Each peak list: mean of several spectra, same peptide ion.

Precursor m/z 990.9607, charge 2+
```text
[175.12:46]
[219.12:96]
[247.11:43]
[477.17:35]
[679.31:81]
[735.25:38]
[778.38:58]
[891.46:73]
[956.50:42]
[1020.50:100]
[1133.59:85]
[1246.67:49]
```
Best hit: M(ox)VDDEELLELVEM(ox)EVR (99%)
Intensity explained: 100% | Bond coverage: 9 of 15 | Residues the ladder does not order: M1-V2, E12-V15
Fragment assignments:
mz,ion
175.12,y1
679.31,y5
778.38,y6
891.46,y7
1020.50,y8
1133.59,y9
1246.67,y10
247.11,b2
477.17,b4
735.25,b6
956.50,y8-CH4SO
219.12,a2

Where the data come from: Organism: Escherichia coli. These are HCD spectra.